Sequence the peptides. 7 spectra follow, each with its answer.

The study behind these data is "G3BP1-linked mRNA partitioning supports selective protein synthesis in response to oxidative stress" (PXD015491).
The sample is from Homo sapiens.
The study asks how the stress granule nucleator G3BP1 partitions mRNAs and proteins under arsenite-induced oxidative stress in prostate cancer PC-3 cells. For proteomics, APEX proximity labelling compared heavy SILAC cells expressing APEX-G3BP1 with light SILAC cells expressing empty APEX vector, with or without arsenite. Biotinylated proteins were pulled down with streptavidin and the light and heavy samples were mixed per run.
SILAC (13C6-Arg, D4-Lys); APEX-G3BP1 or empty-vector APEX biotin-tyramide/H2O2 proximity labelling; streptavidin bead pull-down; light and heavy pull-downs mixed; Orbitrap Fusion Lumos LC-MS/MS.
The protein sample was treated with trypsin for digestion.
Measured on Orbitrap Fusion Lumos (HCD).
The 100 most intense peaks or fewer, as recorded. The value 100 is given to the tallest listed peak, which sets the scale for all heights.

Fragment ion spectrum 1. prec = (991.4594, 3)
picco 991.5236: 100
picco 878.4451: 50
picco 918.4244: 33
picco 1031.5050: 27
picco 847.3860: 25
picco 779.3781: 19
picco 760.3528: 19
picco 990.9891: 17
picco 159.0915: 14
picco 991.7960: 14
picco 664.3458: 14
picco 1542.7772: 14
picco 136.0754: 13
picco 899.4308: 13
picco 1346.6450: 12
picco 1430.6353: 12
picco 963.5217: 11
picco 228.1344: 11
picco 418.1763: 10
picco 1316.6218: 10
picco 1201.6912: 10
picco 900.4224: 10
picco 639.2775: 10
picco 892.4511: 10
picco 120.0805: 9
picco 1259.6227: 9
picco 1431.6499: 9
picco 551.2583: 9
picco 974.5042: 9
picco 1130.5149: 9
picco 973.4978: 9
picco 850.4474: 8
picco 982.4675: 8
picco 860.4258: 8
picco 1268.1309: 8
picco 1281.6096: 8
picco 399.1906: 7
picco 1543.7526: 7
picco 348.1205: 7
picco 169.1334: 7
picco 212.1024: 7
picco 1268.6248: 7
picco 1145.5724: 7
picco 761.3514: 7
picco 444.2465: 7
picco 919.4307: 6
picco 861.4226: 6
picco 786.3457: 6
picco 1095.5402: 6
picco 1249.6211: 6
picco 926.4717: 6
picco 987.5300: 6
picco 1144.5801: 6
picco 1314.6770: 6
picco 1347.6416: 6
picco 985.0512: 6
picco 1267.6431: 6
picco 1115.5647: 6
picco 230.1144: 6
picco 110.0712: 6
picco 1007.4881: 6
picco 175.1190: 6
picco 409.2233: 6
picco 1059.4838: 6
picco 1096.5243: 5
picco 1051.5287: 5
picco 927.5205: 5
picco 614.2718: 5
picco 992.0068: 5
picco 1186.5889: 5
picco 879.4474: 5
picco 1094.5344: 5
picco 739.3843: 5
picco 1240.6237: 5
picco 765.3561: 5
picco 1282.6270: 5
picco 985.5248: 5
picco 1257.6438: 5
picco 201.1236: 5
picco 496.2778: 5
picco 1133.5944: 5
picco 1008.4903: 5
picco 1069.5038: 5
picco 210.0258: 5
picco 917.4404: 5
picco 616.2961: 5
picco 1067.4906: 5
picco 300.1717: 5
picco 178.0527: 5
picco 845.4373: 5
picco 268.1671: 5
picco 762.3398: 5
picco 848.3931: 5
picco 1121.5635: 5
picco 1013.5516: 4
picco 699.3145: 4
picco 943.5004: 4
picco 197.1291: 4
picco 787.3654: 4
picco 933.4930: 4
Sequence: GHESEVFIC[Carbamidomethyl]AWNPVSDLLASGSGDSTAR[Label:13C(6)15N(4)], 0.99
Monoisotopic mass: 2971.3646 Da | Mass error: -2.8 ppm | Explained intensity: 33%
Marked peaks: {"110.0712": "H immonium", "120.0805": "F immonium", "159.0915": "W immonium", "399.1906": "internal-PVSD", "444.2465": "y4", "616.2961": "y6", "639.2775": "b6", "760.3528": "y8", "761.3514": "y8 M+1", "786.3457": "b7", "847.3860": "y9", "848.3931": "y9 M+1", "899.4308": "b8", "900.4224": "y10-H2O", "918.4244": "y10", "919.4307": "y10 M+1", "1031.5050": "y11", "1130.5149": "b10", "1144.5801": "y12", "1259.6227": "y13", "1281.6096": "y24 2+", "1316.6218": "y25-NH3 2+", "1346.6450": "y14", "1347.6416": "y14 M+1", "1430.6353": "b12", "1431.6499": "b12 M+1", "1542.7772": "y16"}

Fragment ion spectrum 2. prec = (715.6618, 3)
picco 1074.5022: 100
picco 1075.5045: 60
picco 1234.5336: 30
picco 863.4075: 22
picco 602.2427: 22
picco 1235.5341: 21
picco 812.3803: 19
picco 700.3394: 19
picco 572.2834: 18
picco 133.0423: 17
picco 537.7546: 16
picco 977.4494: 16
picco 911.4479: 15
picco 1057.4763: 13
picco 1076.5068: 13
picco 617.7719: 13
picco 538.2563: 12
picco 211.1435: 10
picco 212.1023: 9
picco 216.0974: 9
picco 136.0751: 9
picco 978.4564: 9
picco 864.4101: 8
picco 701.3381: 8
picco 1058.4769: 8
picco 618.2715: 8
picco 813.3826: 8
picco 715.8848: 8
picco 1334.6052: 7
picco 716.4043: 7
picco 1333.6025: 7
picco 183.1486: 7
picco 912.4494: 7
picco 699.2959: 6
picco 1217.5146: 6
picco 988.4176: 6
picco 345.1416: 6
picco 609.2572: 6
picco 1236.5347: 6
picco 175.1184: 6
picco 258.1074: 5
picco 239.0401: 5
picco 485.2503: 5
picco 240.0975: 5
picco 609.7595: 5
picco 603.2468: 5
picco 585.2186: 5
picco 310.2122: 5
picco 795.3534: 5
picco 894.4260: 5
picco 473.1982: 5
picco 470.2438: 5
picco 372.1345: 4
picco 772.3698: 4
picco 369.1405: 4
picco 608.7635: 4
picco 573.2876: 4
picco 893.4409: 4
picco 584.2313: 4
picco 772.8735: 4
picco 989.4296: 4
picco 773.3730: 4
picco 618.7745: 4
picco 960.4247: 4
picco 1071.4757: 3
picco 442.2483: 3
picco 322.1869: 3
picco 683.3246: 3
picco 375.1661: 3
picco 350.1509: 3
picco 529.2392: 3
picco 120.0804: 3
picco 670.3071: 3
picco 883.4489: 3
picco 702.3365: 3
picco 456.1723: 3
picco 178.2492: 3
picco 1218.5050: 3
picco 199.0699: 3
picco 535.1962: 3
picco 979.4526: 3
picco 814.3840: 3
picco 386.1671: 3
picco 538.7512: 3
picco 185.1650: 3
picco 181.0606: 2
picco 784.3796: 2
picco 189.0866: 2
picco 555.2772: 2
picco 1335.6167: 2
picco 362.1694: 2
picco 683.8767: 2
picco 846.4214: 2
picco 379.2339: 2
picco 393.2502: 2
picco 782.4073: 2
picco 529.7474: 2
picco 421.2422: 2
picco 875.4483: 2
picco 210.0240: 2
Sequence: SQQ[Deamidated]QEPLVC[Carbamidomethyl]PNYQSYFR, 0.95
Monoisotopic mass: 2143.9633 Da | Mass error: +0.1 ppm | Explained intensity: 88%
Marked peaks: {"120.0804": "F immonium", "133.0423": "C(cam) immonium", "136.0751": "Y immonium", "175.1184": "y1", "183.1486": "internal-PL-CO", "199.0699": "b2-NH3", "211.1435": "internal-PL", "212.1023": "internal-PN", "216.0974": "b2", "258.1074": "internal-QQ[Deamidated]", "310.2122": "internal-PLV", "322.1869": "y2", "345.1416": "b3", "372.1345": "internal-C[Carbamidomethyl]PN", "375.1661": "internal-PNY", "386.1671": "internal-QQ[Deamidated]Q", "456.1723": "b4-NH3", "470.2438": "internal-PLVC[Carbamidomethyl]", "473.1982": "b4", "485.2503": "y3", "529.2392": "y8-NH3 2+", "535.1962": "internal-C[Carbamidomethyl]PNY", "537.7546": "y8 2+", "538.2563": "y8 2+ M+1", "572.2834": "y4", "573.2876": "y4 M+1", "584.2313": "b5-H2O", "585.2186": "b5-NH3", "602.2427": "b5", "603.2468": "b5 M+1", "608.7635": "y9-H2O 2+", "609.2572": "y9-NH3 2+", "609.7595": "y9-NH3 2+ M+1", "617.7719": "y9 2+", "618.2715": "y9 2+ M+1", "618.7745": "y9 2+ M+2", "699.2959": "b6", "700.3394": "y5", "701.3381": "y5 M+1", "702.3365": "y5 M+2", "772.3698": "y12 2+", "772.8735": "y12 2+ M+1", "773.3730": "y12 2+ M+2", "784.3796": "a7", "795.3534": "b7-NH3", "812.3803": "b7", "813.3826": "b7 M+1", "814.3840": "b7 M+2", "863.4075": "y6", "864.4101": "y6 M+1", "883.4489": "a8", "893.4409": "b8-H2O", "894.4260": "b8-NH3", "911.4479": "b8", "912.4494": "b8 M+1", "960.4247": "y7-NH3", "977.4494": "y7", "978.4564": "y7 M+1", "979.4526": "y7 M+2", "1057.4763": "y8-NH3", "1058.4769": "y8-NH3 M+1", "1071.4757": "b9", "1074.5022": "y8", "1075.5045": "y8 M+1", "1076.5068": "y8 M+2", "1217.5146": "y9-NH3", "1234.5336": "y9", "1235.5341": "y9 M+1", "1236.5347": "y9 M+2", "1333.6025": "y10", "1334.6052": "y10 M+1", "1335.6167": "y10 M+2"}

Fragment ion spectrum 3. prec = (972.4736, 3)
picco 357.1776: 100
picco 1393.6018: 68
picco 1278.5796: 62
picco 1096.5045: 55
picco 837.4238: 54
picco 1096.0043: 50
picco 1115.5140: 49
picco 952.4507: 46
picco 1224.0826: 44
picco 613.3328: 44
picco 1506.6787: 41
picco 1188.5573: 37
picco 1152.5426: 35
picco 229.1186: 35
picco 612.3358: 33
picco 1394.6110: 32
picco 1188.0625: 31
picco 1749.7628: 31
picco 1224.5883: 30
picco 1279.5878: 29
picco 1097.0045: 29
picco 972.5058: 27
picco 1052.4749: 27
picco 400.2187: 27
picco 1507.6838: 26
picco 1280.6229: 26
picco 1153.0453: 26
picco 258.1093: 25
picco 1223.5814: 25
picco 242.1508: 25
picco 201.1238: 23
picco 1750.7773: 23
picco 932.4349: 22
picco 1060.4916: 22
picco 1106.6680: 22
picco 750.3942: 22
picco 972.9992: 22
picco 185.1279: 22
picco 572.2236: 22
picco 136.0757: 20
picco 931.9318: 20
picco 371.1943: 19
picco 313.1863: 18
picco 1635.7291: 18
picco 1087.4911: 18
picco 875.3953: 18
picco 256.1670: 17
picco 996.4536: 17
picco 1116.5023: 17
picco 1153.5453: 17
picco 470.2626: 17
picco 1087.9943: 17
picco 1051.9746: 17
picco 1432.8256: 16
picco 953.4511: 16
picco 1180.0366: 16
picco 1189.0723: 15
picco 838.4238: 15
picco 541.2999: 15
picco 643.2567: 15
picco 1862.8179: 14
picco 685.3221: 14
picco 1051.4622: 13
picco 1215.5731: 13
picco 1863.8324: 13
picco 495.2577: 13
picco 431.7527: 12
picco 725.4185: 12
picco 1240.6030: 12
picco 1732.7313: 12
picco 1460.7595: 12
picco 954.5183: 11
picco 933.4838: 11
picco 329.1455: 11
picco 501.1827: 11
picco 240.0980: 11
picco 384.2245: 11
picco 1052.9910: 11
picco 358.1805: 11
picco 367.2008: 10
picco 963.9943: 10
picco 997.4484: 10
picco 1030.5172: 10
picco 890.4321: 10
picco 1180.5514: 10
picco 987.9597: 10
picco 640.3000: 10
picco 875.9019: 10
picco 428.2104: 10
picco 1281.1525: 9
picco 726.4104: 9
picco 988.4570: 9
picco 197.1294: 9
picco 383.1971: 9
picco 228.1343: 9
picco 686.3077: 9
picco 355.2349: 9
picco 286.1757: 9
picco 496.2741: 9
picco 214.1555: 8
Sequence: VEQIAAIAQELNELDYYDSHNVNTR[Label:13C(6)15N(4)], 0.99
Monoisotopic mass: 2914.3972 Da | Mass error: +0.6 ppm | Explained intensity: 74% | Species: Homo sapiens
Marked peaks: {"136.0757": "Y immonium", "185.1279": "y1", "201.1238": "a2", "214.1555": "internal-QI-CO", "228.1343": "internal-LN", "229.1186": "b2", "240.0980": "internal-EQ-H2O", "242.1508": "internal-QI", "256.1670": "internal-IAA", "258.1093": "internal-EQ", "286.1757": "y2", "313.1863": "internal-QIA", "329.1455": "internal-AQE", "357.1776": "b3", "358.1805": "b3 M+1", "371.1943": "internal-EQI", "383.1971": "y3-NH3", "384.2245": "internal-QIAA", "400.2187": "y3", "470.2626": "b4", "541.2999": "b5", "612.3358": "b6", "613.3328": "y5", "725.4185": "b7", "750.3942": "y6", "837.4238": "y7", "838.4238": "y7 M+1", "875.3953": "y14 2+", "875.9019": "y14 2+ M+1", "931.9318": "y15 2+", "932.4349": "y15 2+ M+1", "952.4507": "y8", "953.4511": "y8 M+1", "996.4536": "y16 2+", "1060.4916": "y17 2+", "1087.4911": "y18-NH3 2+", "1087.9943": "y18-NH3 2+ M+1", "1096.0043": "y18 2+", "1096.5045": "y18 2+ M+1", "1097.0045": "y18 2+ M+2", "1115.5140": "y9", "1152.5426": "y19 2+", "1153.0453": "y19 2+ M+1", "1153.5453": "y19 2+ M+2", "1188.0625": "y20 2+", "1188.5573": "y20 2+ M+1", "1223.5814": "y21 2+", "1224.0826": "y21 2+ M+1", "1224.5883": "y21 2+ M+2", "1278.5796": "y10", "1279.5878": "y10 M+1", "1393.6018": "y11", "1394.6110": "y11 M+1", "1506.6787": "y12", "1507.6838": "y12 M+1", "1635.7291": "y13", "1732.7313": "y14-NH3", "1749.7628": "y14", "1750.7773": "y14 M+1"}

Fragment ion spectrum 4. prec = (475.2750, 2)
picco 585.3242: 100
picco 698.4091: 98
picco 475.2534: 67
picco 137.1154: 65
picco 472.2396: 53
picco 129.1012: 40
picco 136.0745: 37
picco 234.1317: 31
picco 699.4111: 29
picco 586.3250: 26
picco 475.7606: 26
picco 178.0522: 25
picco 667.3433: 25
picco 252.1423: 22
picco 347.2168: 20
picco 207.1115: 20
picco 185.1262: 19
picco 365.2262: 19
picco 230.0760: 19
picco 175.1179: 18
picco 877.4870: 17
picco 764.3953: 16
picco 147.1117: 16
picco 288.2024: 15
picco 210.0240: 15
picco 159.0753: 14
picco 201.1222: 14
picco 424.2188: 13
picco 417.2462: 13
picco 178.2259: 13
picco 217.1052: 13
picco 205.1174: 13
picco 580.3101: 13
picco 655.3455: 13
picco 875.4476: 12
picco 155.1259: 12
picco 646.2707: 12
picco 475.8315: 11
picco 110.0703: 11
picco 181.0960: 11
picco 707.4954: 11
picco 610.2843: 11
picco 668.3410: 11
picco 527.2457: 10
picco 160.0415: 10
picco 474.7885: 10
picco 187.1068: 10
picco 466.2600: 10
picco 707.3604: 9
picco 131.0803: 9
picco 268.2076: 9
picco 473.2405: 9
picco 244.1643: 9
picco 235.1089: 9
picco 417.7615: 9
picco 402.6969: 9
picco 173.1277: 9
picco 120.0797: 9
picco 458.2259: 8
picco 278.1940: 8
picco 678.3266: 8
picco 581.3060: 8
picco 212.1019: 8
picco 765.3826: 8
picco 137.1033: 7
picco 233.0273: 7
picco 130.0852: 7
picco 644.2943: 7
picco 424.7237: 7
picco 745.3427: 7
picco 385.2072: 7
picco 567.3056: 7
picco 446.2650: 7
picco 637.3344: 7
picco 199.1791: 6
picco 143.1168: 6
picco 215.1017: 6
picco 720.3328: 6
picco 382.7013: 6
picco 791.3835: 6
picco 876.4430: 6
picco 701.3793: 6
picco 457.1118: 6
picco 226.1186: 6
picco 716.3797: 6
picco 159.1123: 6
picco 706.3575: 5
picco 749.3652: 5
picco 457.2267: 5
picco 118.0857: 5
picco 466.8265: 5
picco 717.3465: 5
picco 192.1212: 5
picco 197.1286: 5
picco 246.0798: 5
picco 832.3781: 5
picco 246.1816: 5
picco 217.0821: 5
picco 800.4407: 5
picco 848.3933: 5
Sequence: DK[Label:13C(6)15N(2)]LLSAER[Label:13C(6)15N(4)], 0.99
Monoisotopic mass: 948.5359 Da | Mass error: -0.5 ppm | Explained intensity: 31% | Species: Homo sapiens
Marked peaks: {"185.1262": "y1", "234.1317": "b2-H2O", "252.1423": "b2", "347.2168": "b3-H2O", "365.2262": "b3", "385.2072": "y3", "417.7615": "y7 2+", "472.2396": "y4", "473.2405": "y4 M+1", "567.3056": "y5-H2O", "585.3242": "y5", "586.3250": "y5 M+1", "698.4091": "y6", "699.4111": "y6 M+1"}

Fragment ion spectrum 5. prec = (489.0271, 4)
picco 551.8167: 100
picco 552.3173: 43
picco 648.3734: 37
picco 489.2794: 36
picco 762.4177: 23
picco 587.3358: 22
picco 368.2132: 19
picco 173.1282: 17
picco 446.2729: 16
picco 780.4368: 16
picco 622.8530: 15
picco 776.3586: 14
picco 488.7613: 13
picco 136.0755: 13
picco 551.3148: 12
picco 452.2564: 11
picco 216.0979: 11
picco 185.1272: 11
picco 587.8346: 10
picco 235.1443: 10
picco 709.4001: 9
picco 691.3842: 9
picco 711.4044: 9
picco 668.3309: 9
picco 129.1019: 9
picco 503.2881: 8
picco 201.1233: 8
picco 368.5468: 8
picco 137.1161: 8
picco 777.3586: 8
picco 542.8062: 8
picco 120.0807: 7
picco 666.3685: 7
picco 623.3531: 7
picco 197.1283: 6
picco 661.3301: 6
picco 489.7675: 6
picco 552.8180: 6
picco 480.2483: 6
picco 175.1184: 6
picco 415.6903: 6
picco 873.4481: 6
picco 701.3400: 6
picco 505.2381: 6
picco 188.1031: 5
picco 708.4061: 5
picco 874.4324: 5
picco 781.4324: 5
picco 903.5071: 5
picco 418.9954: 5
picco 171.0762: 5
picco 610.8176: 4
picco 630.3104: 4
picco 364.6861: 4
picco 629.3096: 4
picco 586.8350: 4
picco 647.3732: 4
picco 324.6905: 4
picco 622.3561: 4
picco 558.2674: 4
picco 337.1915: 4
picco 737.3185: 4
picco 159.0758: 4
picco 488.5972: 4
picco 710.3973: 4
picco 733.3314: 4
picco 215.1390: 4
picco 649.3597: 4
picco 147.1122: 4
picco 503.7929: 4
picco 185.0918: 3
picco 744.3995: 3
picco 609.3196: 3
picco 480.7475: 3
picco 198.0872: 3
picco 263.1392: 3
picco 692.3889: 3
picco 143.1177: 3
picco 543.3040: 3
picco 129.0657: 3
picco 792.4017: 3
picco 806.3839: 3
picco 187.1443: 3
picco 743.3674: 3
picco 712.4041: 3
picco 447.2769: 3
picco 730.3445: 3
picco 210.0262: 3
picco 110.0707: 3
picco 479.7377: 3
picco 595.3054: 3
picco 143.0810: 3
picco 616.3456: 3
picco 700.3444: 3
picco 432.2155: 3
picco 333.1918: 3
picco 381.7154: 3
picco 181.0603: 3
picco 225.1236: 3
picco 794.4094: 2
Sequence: K[Label:13C(6)15N(2)]PLTSSSAAPQR[Label:13C(6)15N(4)]PISTQR[Label:13C(6)15N(4)], 0.90
Monoisotopic mass: 1952.0798 Da | Mass error: -0.2 ppm | Explained intensity: 47% | Species: Homo sapiens
Marked peaks: {"185.1272": "y1", "368.2132": "y9 3+", "368.5468": "y9 3+ M+1", "381.7154": "b8-H2O 2+", "489.2794": "internal-PQR[Label:13C(6)15N(4)]P", "503.2881": "y8 2+", "503.7929": "y8 2+ M+1", "542.8062": "y9-H2O 2+", "543.3040": "y9-H2O 2+ M+1", "551.8167": "y9 2+", "552.3173": "y9 2+ M+1", "552.8180": "y9 2+ M+2", "587.3358": "y10 2+", "587.8346": "y10 2+ M+1", "622.8530": "y11 2+", "623.3531": "y11 2+ M+1", "666.3685": "y12 2+", "691.3842": "b7-H2O", "692.3889": "b7-H2O M+1", "709.4001": "b7", "710.3973": "b7 M+1", "711.4044": "y6", "712.4041": "y6 M+1", "744.3995": "y14-H2O 2+", "762.4177": "b8-H2O", "780.4368": "b8"}

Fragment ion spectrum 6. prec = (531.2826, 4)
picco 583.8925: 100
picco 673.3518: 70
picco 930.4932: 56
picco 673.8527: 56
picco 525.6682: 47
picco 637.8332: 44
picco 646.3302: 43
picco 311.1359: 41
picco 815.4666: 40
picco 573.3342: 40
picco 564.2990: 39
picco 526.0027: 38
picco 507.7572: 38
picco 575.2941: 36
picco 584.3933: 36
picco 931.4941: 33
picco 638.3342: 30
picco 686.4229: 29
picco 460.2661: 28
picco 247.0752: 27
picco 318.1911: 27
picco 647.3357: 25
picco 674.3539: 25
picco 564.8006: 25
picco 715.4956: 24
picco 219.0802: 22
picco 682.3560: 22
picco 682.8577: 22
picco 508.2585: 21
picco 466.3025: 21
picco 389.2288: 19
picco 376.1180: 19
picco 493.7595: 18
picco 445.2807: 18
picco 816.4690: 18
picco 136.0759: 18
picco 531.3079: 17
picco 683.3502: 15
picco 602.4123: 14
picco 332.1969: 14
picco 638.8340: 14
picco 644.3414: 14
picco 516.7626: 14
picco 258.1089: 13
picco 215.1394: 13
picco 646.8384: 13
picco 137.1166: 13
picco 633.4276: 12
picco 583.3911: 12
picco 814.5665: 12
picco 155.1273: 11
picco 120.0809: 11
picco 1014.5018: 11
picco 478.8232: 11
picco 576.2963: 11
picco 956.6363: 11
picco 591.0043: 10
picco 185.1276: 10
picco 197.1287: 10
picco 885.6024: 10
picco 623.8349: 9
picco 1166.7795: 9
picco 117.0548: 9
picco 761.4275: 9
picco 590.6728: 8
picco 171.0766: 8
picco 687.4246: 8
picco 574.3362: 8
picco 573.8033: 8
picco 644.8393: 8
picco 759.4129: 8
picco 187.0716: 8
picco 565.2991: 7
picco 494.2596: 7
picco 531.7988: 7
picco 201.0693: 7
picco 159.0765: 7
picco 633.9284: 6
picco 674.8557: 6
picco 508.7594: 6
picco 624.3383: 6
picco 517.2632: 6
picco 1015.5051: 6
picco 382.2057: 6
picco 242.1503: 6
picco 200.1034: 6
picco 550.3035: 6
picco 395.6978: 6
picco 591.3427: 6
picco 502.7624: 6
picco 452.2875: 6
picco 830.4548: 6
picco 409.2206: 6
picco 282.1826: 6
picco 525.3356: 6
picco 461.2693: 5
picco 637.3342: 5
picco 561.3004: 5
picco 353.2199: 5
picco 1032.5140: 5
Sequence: ELYER[Label:13C(6)15N(4)]PPHLFAIADAAYK[Label:13C(6)15N(2)], 0.99
Monoisotopic mass: 2121.1014 Da | Mass error: -0.0 ppm | Explained intensity: 44% | Species: Homo sapiens
Marked peaks: {"120.0809": "F immonium", "136.0759": "Y immonium", "137.1166": "y1-H2O", "155.1273": "y1", "215.1394": "a2", "258.1089": "internal-ADA", "318.1911": "y2", "332.1969": "internal-LFA", "389.2288": "y3", "445.2807": "internal-LFAI", "460.2661": "y4", "461.2693": "y4 M+1", "507.7572": "b8-H2O 2+", "508.2585": "b8-H2O 2+ M+1", "508.7594": "b8-H2O 2+ M+2", "516.7626": "b8 2+", "517.2632": "b8 2+ M+1", "564.2990": "b9-H2O 2+", "564.8006": "b9-H2O 2+ M+1", "565.2991": "b9-H2O 2+ M+2", "575.2941": "y5", "576.2963": "y5 M+1", "637.8332": "b10-H2O 2+", "638.3342": "b10-H2O 2+ M+1", "638.8340": "b10-H2O 2+ M+2", "646.3302": "y6", "647.3357": "y6 M+1", "673.3518": "b11-H2O 2+", "673.8527": "b11-H2O 2+ M+1", "674.3539": "b11-H2O 2+ M+2", "674.8557": "b11-H2O 2+ M+3", "682.3560": "b11 2+", "682.8577": "b11 2+ M+1", "759.4129": "y7", "830.4548": "y8", "1014.5018": "b8-H2O", "1015.5051": "b8-H2O M+1", "1032.5140": "b8"}

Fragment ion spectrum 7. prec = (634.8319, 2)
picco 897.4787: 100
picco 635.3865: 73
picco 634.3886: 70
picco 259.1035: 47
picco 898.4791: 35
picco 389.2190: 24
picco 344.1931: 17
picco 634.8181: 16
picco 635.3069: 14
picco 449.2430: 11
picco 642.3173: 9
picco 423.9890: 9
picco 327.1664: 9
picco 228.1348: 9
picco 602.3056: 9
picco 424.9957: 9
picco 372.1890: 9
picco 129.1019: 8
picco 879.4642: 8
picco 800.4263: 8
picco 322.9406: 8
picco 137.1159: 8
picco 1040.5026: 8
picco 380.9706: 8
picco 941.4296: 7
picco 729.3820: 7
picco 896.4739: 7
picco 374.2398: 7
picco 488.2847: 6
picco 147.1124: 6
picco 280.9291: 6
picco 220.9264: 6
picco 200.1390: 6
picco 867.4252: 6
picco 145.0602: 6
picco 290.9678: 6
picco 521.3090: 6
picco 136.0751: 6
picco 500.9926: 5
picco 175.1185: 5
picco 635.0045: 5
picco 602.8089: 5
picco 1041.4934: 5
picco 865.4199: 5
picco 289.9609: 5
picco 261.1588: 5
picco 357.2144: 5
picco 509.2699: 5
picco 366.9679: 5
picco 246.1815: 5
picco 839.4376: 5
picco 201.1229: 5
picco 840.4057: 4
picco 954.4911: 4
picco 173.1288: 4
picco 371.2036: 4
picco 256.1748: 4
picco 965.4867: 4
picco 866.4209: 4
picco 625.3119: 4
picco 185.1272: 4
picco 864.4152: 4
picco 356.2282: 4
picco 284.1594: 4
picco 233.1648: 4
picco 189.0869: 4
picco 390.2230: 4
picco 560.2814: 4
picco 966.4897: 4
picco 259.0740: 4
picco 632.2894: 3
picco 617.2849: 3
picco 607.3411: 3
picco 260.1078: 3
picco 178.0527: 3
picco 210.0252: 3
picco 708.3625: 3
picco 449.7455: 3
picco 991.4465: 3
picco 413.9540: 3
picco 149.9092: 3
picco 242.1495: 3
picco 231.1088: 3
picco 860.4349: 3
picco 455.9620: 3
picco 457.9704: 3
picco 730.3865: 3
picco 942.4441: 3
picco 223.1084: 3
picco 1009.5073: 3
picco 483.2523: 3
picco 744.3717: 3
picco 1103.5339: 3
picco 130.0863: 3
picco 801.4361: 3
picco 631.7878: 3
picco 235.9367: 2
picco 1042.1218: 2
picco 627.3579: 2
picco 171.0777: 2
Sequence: SGNIPAGTTVDTK[Label:13C(6)15N(2)], 0.99
Monoisotopic mass: 1267.6499 Da | Mass error: -0.5 ppm | Explained intensity: 34% | Species: Homo sapiens
Marked peaks: {"137.1159": "y1-H2O", "145.0602": "b2", "231.1088": "a3", "256.1748": "y2", "259.1035": "b3", "260.1078": "b3 M+1", "327.1664": "internal-PAGT", "344.1931": "a4", "371.2036": "y3", "372.1890": "b4", "449.2430": "y9 2+", "449.7455": "y9 2+ M+1", "729.3820": "y7", "730.3865": "y7 M+1", "800.4263": "y8", "801.4361": "y8 M+1", "879.4642": "y9-H2O", "897.4787": "y9", "898.4791": "y9 M+1"}